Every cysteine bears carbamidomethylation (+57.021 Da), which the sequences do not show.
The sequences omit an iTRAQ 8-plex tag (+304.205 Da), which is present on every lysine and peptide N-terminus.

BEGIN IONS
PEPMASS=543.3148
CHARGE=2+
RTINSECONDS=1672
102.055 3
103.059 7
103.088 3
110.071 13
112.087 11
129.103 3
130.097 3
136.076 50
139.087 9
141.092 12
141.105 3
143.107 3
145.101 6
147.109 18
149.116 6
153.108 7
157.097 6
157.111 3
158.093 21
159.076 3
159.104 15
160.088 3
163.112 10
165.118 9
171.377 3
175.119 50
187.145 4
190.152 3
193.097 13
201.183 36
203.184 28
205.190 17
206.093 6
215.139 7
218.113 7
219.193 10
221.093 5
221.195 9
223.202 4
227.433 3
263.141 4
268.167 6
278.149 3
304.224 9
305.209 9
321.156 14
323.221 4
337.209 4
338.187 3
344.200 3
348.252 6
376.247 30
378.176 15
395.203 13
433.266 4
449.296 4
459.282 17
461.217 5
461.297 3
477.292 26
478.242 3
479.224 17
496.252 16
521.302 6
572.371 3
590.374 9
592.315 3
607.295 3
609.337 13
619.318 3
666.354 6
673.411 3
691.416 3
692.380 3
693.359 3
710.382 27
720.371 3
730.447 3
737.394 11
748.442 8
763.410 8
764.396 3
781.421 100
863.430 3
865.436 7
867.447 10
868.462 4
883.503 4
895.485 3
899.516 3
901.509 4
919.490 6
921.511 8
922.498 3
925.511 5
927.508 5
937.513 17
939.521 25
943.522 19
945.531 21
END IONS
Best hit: ATITGYR - 0.99
Mods: only the fixed ones
Molecular formula: C41[13C]7H80N13[15N]O14
Precursor error: -3.1 ppm
Share of listed intensity explained: 37%
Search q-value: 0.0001
Organism: Capra hircus
Neutral mass: 1084.615 Da
Stretches of unproven order: none
Peak assignments: 112.087 imm R-NH3, 136.076 imm Y, 158.093 y1-NH3, 175.119 y1, 321.156 y2-NH3, 338.187 y2, 348.252 a1, 376.247 b1, 378.176 y3-NH3, 395.203 y3, 449.296 a2, 459.282 b2-H2O, 477.292 b2, 478.242 y4-H2O, 479.224 y4-NH3, 496.252 y4, 572.371 b3-H2O, 590.374 b3, 592.315 y5-NH3, 609.337 y5, 673.411 b4-H2O, 691.416 b4, 692.380 y6-H2O, 693.359 y6-NH3, 710.382 y6, 730.447 b5-H2O, 748.442 b5

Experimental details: The biological source of the sample is Capra hircus. Sample conditions: strain: Anhui white goat; material: ovary; itraq mix: prepubertal and pubertal ovaries. Enzyme used for proteolysis: trypsin. The experiment used Q Exactive HF as its mass spectrometer.